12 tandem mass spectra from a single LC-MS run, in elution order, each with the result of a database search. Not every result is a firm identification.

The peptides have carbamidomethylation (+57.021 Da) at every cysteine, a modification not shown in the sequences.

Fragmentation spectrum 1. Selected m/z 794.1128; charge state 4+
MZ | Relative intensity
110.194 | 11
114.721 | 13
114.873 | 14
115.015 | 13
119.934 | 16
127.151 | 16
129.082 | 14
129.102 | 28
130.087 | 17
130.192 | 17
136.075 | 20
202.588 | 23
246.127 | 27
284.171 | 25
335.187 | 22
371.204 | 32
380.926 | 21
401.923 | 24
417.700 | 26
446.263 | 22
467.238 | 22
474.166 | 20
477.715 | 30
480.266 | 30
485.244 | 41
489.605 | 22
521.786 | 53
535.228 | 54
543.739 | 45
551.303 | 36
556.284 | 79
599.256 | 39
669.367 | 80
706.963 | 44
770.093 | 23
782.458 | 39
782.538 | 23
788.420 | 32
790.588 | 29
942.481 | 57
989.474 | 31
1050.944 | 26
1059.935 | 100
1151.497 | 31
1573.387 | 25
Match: VRSHACENDQYGKPGGCSDICLLANSHK
Conf.: probable, 90%
Other possibilities: nothing close
Modified residues: only the fixed ones
Elemental formula: C129H205N43O45S3
Share of listed intensity explained: 58%
Protein's organism: Homo sapiens
Precursor neutral mass: 3172.422 Da
Identified fragments: y1-H2O (129.102); y1-NH3 (130.087); Y immonium (136.075); y2 (284.171); y6^2 (335.187); y3 (371.204); y4-H2O (467.238); b8^2 (477.715); b4 (480.266); y4 (485.244); b9^2 (535.228); b5 (551.303); y5 (556.284); b10^2 (599.256); y6 (669.367); b19^3 (706.963); y7 (782.458); y8 (942.481); b19-H2O^2 (1050.944); b19^2 (1059.935)

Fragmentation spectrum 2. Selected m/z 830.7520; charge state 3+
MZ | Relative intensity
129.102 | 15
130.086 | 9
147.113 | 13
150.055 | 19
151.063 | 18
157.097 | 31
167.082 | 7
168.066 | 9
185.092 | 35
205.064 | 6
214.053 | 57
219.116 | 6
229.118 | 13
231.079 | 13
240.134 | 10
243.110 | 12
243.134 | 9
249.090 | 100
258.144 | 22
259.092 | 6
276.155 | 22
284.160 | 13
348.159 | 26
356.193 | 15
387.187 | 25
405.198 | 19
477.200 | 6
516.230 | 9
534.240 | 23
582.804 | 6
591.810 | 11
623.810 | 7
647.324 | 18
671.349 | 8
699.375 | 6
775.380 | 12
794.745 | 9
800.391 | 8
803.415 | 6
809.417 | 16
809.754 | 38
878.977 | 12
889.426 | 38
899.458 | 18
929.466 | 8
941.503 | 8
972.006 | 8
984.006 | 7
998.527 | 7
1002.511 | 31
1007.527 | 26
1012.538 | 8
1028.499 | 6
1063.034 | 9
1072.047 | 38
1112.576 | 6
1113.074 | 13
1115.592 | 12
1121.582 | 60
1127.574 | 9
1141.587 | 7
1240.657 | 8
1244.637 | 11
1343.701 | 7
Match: TM(+15.99)VEAADREKVELLNQLEEEK
Conf.: secure, 99%
Other possibilities: nothing close
Modified residues: oxidation on M2
Elemental formula: C104H176N28O40S
Share of listed intensity explained: 73%
Protein's organism: Homo sapiens
Precursor neutral mass: 2489.234 Da
Identified fragments: y1-H2O (129.102); y1-NH3 (130.086); y1 (147.113); b2-CH4SO (185.092); VE internal (229.118); b2-H2O (231.079); NQ internal (243.110); EL internal (243.134); b2 (249.090); y2-H2O (258.144); EE internal (259.092); y2 (276.155); b3-CH4SO (284.160); b3 (348.159); LNQ internal (356.193); y3-H2O (387.187); y3 (405.198); b4 (477.200); y4-H2O (516.230); y4 (534.240); b11^2 (623.810); y5 (647.324); y6 (775.380); precursor-CH4SO^3 (809.417); precursor-CH4SO^3+i (809.754); y14^2 (878.977); y7 (889.426); y16^2 (972.006); y17-H2O^2 (998.527); y8 (1002.511); y17^2 (1007.527); y18-H2O^2 (1063.034); y18^2 (1072.047); y19-H2O^2 (1112.576); y19-NH3^2 (1113.074); y9 (1115.592); y19^2 (1121.582); y10 (1244.637); y11 (1343.701)

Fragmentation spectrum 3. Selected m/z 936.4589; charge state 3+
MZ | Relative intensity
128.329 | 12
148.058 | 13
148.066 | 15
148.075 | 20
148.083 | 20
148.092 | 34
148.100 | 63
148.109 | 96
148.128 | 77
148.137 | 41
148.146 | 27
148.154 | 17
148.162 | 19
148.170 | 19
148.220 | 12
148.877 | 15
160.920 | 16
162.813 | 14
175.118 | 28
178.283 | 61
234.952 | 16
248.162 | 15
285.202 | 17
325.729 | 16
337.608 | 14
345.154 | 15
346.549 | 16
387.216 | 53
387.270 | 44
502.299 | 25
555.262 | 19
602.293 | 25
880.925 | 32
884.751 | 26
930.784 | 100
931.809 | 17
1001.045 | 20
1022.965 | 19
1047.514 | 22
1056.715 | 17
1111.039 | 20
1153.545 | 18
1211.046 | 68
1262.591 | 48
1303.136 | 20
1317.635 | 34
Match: RKPNYSSVDLSEVEWEDRDDVLR
Conf.: probable, 90%
Other possibilities: nothing close
Modified residues: none
Elemental formula: C120H187N35O43
Share of listed intensity explained: 36%
Protein's organism: Homo sapiens
Precursor neutral mass: 2806.355 Da
Identified fragments: y1 (175.118); b2 (285.202); y6^2 (387.216); y3 (387.270); y4 (502.299); y9^2 (602.293); y14^2 (880.925); precursor-NH3^3 (930.784); y17-NH3^2 (1022.965); b9 (1047.514); b19^2 (1153.545); b20^2 (1211.046); y22-NH3^2 (1317.635)

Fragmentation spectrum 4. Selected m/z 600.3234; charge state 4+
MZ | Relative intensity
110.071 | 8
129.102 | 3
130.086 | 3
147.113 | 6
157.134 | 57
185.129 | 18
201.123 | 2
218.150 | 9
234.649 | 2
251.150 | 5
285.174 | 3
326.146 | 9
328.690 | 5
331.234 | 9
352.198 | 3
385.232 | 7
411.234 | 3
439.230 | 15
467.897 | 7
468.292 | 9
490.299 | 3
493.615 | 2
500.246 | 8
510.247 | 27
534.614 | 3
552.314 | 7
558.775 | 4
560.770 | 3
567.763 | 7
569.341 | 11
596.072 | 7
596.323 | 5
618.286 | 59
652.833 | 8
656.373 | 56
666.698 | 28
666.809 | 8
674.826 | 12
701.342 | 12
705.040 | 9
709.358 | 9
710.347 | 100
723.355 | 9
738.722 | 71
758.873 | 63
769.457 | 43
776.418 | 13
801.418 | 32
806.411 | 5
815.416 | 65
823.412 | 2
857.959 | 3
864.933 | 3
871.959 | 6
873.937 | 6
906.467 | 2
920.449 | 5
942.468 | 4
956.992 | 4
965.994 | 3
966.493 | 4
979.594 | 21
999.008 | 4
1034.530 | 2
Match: ALTDYRAELRDDPIISTHLAK
Conf.: secure, 99%
Other possibilities: nothing close
Modified residues: none
Elemental formula: C105H172N30O34
Share of listed intensity explained: 78%
Protein's organism: Homo sapiens
Precursor neutral mass: 2397.264 Da
Identified fragments: H immonium (110.071); y1-H2O (129.102); y1-NH3 (130.086); y1 (147.113); a2 (157.134); b2 (185.129); y2-NH3 (201.123); y2 (218.150); y4^2 (234.649); HL internal (251.150); y5^2 (285.174); STH internal (326.146); y6^2 (328.690); y3 (331.234); THL internal (352.198); y7^2 (385.232); ISTH internal (439.230); y4 (468.292); y9^2 (490.299); y13^3 (493.615); LRDD internal (500.246); y5-NH3 (552.314); y5 (569.341); precursor-NH3^4 (596.072); y11-H2O^2 (596.323); b11^2 (652.833); y6 (656.373); y17^3 (666.698); b12-H2O^2 (701.342); y18^3 (705.040); b12^2 (710.347); y19^3 (738.722); b13^2 (758.873); y7 (769.457); y20^3 (776.418); b14-H2O^2 (806.411); b14^2 (815.416); b15^2 (871.959); b16-H2O^2 (906.467); b8 (920.449); b17-H2O^2 (956.992); b17^2 (965.994); b17^2+i (966.493); y9 (979.594); b18^2 (1034.530)

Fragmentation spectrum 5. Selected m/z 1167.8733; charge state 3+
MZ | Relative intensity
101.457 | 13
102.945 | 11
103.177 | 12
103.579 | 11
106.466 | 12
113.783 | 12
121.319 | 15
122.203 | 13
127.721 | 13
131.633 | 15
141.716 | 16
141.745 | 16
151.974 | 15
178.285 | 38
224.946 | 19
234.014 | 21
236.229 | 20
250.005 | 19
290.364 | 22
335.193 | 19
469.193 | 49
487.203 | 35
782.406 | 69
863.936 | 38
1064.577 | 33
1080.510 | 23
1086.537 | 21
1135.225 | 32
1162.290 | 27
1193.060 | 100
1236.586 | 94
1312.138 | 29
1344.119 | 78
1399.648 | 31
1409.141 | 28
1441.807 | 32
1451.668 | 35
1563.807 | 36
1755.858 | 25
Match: EIEDLSQSQSPESETDYPVSTDTRDLLMSTK
Conf.: probable, 90%
Other possibilities: nothing close
Modified residues: none
Elemental formula: C145H233N37O61S
Share of listed intensity explained: 54%
Protein's organism: Homo sapiens
Precursor neutral mass: 3500.598 Da
Identified fragments: y3 (335.193); b4-H2O (469.193); b4 (487.203); y14^2 (782.406); y15^2 (863.936); y9 (1064.577); y21^2 (1193.060); y22^2 (1236.586); y24^2 (1344.119); y25-NH3^2 (1399.648); y26^2 (1451.668); y14 (1563.807)

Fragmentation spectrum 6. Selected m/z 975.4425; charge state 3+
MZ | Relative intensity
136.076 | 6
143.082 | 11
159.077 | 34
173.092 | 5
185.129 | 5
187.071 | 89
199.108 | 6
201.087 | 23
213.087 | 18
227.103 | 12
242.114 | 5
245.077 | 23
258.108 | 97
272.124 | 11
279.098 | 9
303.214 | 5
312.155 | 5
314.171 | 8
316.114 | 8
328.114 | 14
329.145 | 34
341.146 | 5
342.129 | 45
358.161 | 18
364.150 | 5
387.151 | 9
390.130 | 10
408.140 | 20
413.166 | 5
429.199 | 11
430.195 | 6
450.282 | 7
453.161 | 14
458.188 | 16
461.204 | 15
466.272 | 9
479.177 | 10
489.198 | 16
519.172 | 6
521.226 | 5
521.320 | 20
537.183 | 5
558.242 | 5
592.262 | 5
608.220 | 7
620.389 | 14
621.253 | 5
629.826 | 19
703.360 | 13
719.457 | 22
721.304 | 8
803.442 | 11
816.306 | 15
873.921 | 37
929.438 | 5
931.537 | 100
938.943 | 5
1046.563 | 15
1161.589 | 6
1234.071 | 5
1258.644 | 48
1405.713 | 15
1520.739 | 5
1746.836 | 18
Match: EAAGPEPPPEAQPSPPPPPGCWGCWQK
Conf.: uncertain, 60%
Other possibilities: other [uncertain, 40%]
Precursor neutral mass: 2923.306 Da
Identified fragments: a2 (173.092); b2 (201.087); b3 (272.124); b4 (329.145); b18 (1746.836)

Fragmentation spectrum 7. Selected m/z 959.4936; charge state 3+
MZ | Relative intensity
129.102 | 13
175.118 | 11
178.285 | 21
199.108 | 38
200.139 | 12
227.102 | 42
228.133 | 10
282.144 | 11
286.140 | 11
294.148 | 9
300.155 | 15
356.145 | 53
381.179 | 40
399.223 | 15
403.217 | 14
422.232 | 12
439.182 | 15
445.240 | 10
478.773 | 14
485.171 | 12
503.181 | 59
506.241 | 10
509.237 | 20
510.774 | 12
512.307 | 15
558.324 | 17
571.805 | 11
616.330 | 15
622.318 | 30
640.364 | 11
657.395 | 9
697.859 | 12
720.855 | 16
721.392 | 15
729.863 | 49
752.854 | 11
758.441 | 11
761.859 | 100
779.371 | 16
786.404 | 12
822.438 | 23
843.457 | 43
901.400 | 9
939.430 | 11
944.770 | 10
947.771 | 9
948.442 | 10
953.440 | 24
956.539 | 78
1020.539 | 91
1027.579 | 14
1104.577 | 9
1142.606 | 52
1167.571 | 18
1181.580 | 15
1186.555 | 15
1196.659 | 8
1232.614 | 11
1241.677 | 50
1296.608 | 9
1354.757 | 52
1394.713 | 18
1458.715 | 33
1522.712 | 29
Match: AKTDSINILADVLPEEM(+15.99)PTTVLQSM(+15.99)K
Conf.: secure, 99%
Other possibilities: nothing close
Modified residues: oxidation on M17 and oxidation on M25
Elemental formula: C123H210N30O44S2
Share of listed intensity explained: 81%
Protein's organism: Homo sapiens
Precursor neutral mass: 2875.459 Da
Identified fragments: y1-H2O (129.102); PT internal (199.108); b2 (200.139); PE internal (227.102); IN internal (228.133); ADV internal (286.140); y2 (294.148); b6-NH3^2 (300.155); PEE internal (356.145); y3 (381.179); LADV internal (399.223); b8^2 (422.232); y4-CH4SO (445.240); b9^2 (478.773); PEEM(+15.99) internal (503.181); y4 (509.237); y9^2 (510.774); PTTVL internal (512.307); y5-CH4SO (558.324); b11^2 (571.805); b6 (616.330); y5 (622.318); PTTVLQ internal (640.364); y6-CH4SO (657.395); y6 (721.392); y13-CH4SO^2 (729.863); y13-H2O^2 (752.854); y7-CH4SO (758.441); y13^2 (761.859); y7 (822.438); b8 (843.457); b9 (956.539); y9 (1020.539); b10 (1027.579); b11 (1142.606); y10 (1167.571); y11-CH4SO (1232.614); b12 (1241.677); y11 (1296.608); b13 (1354.757); y25-NH3^2 (1394.713); y13-CH4SO (1458.715); y13 (1522.712)

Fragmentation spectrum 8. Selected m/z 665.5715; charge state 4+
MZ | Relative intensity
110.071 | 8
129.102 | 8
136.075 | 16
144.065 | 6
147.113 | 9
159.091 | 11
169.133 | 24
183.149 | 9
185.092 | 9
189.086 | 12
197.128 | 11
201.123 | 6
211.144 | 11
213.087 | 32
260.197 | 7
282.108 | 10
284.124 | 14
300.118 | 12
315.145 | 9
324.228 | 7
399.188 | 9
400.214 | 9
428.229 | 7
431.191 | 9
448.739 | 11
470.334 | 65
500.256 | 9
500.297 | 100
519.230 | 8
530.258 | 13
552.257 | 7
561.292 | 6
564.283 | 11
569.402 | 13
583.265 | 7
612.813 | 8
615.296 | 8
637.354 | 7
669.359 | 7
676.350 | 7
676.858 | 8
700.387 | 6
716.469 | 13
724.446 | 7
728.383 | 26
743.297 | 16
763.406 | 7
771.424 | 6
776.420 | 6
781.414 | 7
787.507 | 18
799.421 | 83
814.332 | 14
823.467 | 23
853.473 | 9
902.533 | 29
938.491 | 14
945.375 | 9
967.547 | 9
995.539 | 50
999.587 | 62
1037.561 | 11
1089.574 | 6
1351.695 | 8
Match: KASTVHMMLQPILTYMACGYMGR
Conf.: probable, 90%
Other possibilities: nothing close
Modified residues: only the fixed ones
Elemental formula: C115H187N31O31S5
Share of listed intensity explained: 11%
Protein's organism: Homo sapiens
Precursor neutral mass: 2658.257 Da
Identified fragments: H immonium (110.071); Y immonium (136.075); b9^2 (500.256); b10^2 (564.283); y5 (583.265); b11^2 (612.813); b12^2 (669.359); y6 (743.297); b14^2 (776.420); y7 (814.332); y8 (945.375)

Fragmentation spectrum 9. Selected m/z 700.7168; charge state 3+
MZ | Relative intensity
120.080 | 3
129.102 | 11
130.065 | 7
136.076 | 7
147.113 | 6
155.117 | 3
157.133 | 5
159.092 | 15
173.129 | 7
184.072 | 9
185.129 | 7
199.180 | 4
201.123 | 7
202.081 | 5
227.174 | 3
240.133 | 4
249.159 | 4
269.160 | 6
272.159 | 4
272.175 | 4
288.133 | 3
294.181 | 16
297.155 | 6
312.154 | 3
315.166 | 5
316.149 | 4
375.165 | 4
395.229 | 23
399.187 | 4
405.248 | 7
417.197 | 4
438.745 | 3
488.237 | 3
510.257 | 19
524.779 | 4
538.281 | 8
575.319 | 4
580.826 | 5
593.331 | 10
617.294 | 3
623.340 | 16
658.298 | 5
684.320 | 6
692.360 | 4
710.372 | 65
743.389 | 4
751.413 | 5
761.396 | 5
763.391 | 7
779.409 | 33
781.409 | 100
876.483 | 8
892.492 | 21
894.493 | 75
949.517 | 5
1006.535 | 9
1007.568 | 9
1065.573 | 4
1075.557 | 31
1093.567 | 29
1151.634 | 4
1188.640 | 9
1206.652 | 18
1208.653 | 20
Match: unassigned
Precursor neutral mass: 2099.129 Da

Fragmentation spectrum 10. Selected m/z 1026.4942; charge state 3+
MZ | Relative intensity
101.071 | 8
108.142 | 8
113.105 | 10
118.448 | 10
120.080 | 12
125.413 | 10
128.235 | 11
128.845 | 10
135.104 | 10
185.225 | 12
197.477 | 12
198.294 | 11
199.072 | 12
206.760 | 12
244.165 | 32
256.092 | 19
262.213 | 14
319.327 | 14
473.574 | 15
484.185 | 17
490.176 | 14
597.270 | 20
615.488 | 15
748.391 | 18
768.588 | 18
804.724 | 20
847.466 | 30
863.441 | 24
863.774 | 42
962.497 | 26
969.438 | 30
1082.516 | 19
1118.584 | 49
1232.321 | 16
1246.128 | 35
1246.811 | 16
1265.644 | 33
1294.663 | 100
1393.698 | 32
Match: GSEESPPCEILSGDIIQFGVDVTENTRK
Conf.: probable, 90%
Other possibilities: nothing close
Modified residues: only the fixed ones
Elemental formula: C130H209N35O49S
Share of listed intensity explained: 51%
Protein's organism: Homo sapiens
Precursor neutral mass: 3076.461 Da
Identified fragments: Q immonium (101.071); F immonium (120.080); b3-H2O (256.092); PPCE internal (484.185); b5 (490.176); PPCEI internal (597.270); y6 (748.391); y7 (847.466); y8 (962.497); y10 (1118.584); y22^2 (1246.128); y11 (1265.644); y23^2 (1294.663); y12 (1393.698)

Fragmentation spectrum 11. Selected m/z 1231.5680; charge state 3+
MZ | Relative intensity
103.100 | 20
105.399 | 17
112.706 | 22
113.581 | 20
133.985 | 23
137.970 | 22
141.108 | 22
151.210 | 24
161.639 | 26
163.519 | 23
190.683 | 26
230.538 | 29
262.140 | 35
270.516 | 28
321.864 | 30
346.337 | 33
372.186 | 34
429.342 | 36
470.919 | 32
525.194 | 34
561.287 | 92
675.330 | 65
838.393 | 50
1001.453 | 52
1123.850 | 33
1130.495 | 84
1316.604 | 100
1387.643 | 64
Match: NAGVCAVNGLLYVVGGDDGSCNLASVEYYNPTTDK
Conf.: uncertain, 60%
Other possibilities: other [uncertain, 40%]
Precursor neutral mass: 3691.682 Da
Identified fragments: y2 (262.140); y5 (561.287); y6 (675.330); y7 (838.393); y8 (1001.453); y9 (1130.495); y11 (1316.604); y12 (1387.643)

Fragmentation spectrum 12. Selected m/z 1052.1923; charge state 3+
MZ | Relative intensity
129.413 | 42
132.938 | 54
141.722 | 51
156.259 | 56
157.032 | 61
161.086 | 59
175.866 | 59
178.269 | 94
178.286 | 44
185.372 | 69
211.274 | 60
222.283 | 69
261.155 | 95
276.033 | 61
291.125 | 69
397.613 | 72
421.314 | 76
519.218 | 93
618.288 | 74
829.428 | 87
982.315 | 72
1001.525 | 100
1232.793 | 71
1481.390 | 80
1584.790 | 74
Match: ADFNAVEYINTLFPTEQSLANIDEVVNK
Conf.: uncertain, 60%
Other possibilities: other [uncertain, 40%]
Precursor neutral mass: 3153.555 Da
Identified fragments: y2 (261.155); b5 (519.218); b6 (618.288); y9 (1001.525)

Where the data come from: The sample originates from Homo sapiens. Purified dynactin crosslinked with BS3, acetone precipitated, reduced, alkylated, Lys-C/trypsin digested; crosslinks enriched by SCX or peptide SEC fractionation; nanoLC on 50 cm EASY-Spray column, Orbitrap Fusion Lumos data-dependent acquisition. Recorded for this sample: run type: fraction series; material: purified dynactin complex from brain; treatment: BS3 crosslinking; dose: 1.5 mM BS3; time: 2 hours crosslinking at 4 °C; extract: peptide size exclusion crosslink enrichment; fraction: SEC fraction 10. Proteins were digested with trypsin. Measurements were performed with Orbitrap Fusion Lumos as the instrument.